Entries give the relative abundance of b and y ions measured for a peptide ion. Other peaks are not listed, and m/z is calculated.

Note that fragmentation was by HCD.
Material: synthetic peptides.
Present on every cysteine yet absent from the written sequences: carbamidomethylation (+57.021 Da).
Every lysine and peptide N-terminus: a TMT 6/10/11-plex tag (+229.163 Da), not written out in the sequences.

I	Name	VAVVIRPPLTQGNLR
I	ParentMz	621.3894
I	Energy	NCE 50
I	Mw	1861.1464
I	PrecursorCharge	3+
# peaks
#1 175.119, Intensität 5498 (y1)
#2 288.203, Intensität 700 (y2)
#3 329.239, Intensität 4299 (b1)
#4 400.276, Intensität 10000 (b2)
#5 402.246, Intensität 200 (y3)
#6 434.303, Intensität 900 (b6 2+)
#7 459.267, Intensität 900 (y4)
#8 482.829, Intensität 300 (b7 2+)
#9 499.344, Intensität 10000 (b3)
#10 587.326, Intensität 600 (y5)
#11 587.897, Intensität 300 (b9 2+)
#12 598.413, Intensität 4800 (b4)
#13 638.421, Intensität 200 (b10 2+)
#14 688.374, Intensität 1300 (y6)
#15 711.497, Intensität 800 (b5)
#16 801.458, Intensität 700 (y7)
#17 898.510, Intensität 1300 (y8)
#18 995.563, Intensität 2000 (y9)

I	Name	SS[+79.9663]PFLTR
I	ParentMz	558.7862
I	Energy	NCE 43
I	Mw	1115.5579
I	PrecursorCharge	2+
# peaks
#1 175.119, Intensität 10000 (y1)
#2 276.167, Intensität 2000 (y2)
#3 317.202, Intensität 3101 (b1)
#4 389.251, Intensität 1400 (y3)
#5 484.201, Intensität 1000 (b2)
#6 536.319, Intensität 500 (y4)
#7 633.372, Intensität 6201 (y5)
#8 728.322, Intensität 800 (b4)

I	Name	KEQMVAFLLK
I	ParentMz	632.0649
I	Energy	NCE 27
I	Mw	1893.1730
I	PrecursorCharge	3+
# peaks
#1 294.218, Intensität 300 (b1 2+)
#2 358.739, Intensität 1899 (b2 2+)
#3 375.260, Intensität 300 (y4 2+)
#4 376.276, Intensität 3899 (y1)
#5 422.768, Intensität 1500 (b3 2+)
#6 488.289, Intensität 3899 (b4 2+)
#7 489.360, Intensität 5498 (y2)
#8 537.823, Intensität 7998 (b5 2+)
#9 573.341, Intensität 10000 (b6 2+)
#10 602.444, Intensität 3101 (y3)
#11 646.875, Intensität 7798 (b7 2+)
#12 703.418, Intensität 6401 (b8 2+)
#13 749.512, Intensität 2800 (y4)
#14 759.960, Intensität 2000 (b9 2+)
#15 820.549, Intensität 2300 (y5)
#16 919.618, Intensität 700 (y6)
#17 1178.717, Intensität 200 (y8)

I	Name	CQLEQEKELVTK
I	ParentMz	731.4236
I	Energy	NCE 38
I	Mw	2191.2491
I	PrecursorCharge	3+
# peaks
#1 376.276, Intensität 10000 (y1)
#2 390.201, Intensität 3601 (b1)
#3 477.323, Intensität 6401 (y2)
#4 518.259, Intensität 3701 (b2)
#5 576.392, Intensität 4199 (y3)
#6 631.344, Intensität 1899 (b3)
#7 652.913, Intensität 1000 (y7 2+)
#8 687.876, Intensität 2300 (b7 2+)
#9 689.476, Intensität 3301 (y4)
#10 716.942, Intensität 2100 (y8 2+)
#11 752.398, Intensität 5200 (b8 2+)
#12 760.386, Intensität 3000 (b4)
#13 781.464, Intensität 1400 (y9 2+)
#14 808.940, Intensität 3501 (b9 2+)
#15 818.518, Intensität 2000 (y5)
#16 838.006, Intensität 2000 (y10 2+)
#17 858.474, Intensität 3401 (b10 2+)
#18 888.445, Intensität 1300 (b5)
#19 902.035, Intensität 1801 (y11 2+)

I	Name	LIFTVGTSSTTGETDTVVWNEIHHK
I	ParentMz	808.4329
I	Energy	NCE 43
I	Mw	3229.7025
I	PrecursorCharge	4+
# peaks
#1 257.171, Intensität 700 (y2 2+)
#2 325.700, Intensität 1000 (y3 2+)
#3 343.254, Intensität 4099 (b1)
#4 376.276, Intensität 6401 (y1)
#5 382.242, Intensität 300 (y4 2+)
#6 446.764, Intensität 200 (y5 2+)
#7 456.338, Intensität 5698 (b2)
#8 503.785, Intensität 600 (y6 2+)
#9 513.335, Intensität 9502 (y2)
#10 596.825, Intensität 1400 (y7 2+)
#11 603.407, Intensität 5400 (b3)
#12 646.359, Intensität 1200 (y8 2+)
#13 650.394, Intensität 5200 (y3)
#14 695.893, Intensität 300 (y9 2+)
#15 704.454, Intensität 10000 (b4)
#16 746.417, Intensität 500 (y10 2+)
#17 763.478, Intensität 1300 (y4)
#18 803.523, Intensität 3301 (b5)
#19 854.454, Intensität 300 (y12 2+)
#20 860.544, Intensität 3301 (b6)
#21 892.520, Intensität 800 (y5)
#22 918.976, Intensität 100 (y13 2+)
#23 947.486, Intensität 200 (y14 2+)
#24 961.592, Intensität 1100 (b7)
#25 1006.563, Intensität 1500 (y6)
#26 1048.624, Intensität 400 (b8)
#27 1192.642, Intensität 1899 (y7)
#28 1291.711, Intensität 1000 (y8)
#29 1390.779, Intensität 200 (y9)